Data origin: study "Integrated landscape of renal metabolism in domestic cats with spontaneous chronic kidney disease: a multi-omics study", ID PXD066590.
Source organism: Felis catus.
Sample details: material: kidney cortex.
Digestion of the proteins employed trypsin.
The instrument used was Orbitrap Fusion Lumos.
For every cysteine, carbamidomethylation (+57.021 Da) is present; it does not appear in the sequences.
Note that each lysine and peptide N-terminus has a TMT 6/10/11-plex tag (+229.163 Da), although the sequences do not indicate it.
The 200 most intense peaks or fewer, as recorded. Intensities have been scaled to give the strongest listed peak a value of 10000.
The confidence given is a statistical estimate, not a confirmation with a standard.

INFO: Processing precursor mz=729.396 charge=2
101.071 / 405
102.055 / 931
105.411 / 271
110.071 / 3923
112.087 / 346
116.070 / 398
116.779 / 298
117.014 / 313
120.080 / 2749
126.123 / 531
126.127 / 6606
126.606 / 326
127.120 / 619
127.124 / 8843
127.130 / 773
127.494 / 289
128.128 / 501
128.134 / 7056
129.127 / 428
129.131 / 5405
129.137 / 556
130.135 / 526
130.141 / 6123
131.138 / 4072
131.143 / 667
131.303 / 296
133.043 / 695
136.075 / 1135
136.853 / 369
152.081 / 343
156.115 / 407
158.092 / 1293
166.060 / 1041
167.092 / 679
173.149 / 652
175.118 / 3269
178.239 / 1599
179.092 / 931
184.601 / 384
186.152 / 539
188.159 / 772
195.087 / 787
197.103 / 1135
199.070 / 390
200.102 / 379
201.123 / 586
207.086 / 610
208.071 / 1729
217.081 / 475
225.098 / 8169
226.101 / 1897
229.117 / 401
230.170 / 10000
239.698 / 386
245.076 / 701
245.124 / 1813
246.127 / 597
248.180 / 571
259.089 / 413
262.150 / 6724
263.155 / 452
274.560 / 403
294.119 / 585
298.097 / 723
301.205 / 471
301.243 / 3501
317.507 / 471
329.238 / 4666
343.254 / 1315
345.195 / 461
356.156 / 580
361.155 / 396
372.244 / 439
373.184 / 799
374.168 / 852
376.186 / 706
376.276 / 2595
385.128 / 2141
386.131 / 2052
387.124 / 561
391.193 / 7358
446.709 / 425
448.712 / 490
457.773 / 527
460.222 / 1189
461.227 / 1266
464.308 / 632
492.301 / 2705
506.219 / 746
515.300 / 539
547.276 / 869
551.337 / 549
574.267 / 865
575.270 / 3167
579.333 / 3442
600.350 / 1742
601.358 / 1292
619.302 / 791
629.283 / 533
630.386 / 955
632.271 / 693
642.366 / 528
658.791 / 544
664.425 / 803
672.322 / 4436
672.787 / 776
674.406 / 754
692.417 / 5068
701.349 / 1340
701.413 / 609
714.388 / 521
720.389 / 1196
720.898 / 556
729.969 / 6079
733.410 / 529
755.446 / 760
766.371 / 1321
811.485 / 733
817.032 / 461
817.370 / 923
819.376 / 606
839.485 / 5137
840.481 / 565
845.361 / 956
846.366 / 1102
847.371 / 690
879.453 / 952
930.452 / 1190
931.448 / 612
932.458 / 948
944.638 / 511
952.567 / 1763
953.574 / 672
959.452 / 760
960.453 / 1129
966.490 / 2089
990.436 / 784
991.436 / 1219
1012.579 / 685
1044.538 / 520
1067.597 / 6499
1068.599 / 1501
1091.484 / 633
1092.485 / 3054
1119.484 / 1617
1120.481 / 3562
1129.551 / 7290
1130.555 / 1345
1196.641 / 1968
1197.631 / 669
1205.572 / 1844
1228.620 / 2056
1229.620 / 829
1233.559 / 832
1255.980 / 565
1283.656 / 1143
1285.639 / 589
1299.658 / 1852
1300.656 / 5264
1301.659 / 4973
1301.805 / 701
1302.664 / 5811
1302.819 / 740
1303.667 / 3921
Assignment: VYSLFLDESR
Conf.: very strong
PTMs: only the fixed ones
Calculated mass: 1456.7765 Da
Backbone bonds with an ion: 9 of 9
Source protein: RuvB-like helicase (RUVBL2, A0ABI7YDC1)
Organism: Felis catus
Observed mass: 1456.777 Da
Interpreted peaks: 175.118 [y1], 262.150 [y2], 391.193 [y3], 506.219 [y4], 619.302 [y5], 766.371 [y6], 879.453 [y7], 966.490 [y8], 1129.551 [y9], 329.238 [b1], 492.301 [b2], 579.333 [b3], 692.417 [b4], 839.485 [b5], 952.567 [b6], 1067.597 [b7], 1196.641 [b8], 158.092 [y1-NH3], 245.124 [y2-NH3], 373.184 [y3-H2O], 374.168 [y3-NH3], 674.406 [b4-H2O], 301.243 [a1], 464.308 [a2], 551.337 [a3], 664.425 [a4], 811.485 [a5], 720.389 [p-H2O++], 199.070 [internal ES-H2O], 201.123 [internal SL], 217.081 [internal ES], 229.117 [internal LD], 245.076 [internal DE], 376.186 [internal FLD], 102.055 [immonium E], 112.087 [immonium R-NH3], 120.080 [immonium F], 136.075 [immonium Y], 230.170 [tag ion], 126.123 [reporter ion], 126.127 [reporter ion], 127.120 [reporter ion], 127.124 [reporter ion], 127.130 [reporter ion], 128.128 [reporter ion], 128.134 [reporter ion], 129.127 [reporter ion], 129.131 [reporter ion], 129.137 [reporter ion], 130.135 [reporter ion], 130.141 [reporter ion], 131.138 [reporter ion], 131.143 [reporter ion], 246.127 [y2-NH3 13C], 263.155 [y2 13C], 840.481 [b5 13C], 953.574 [b6 13C], 1068.599 [b7 13C], 1130.555 [y9 13C]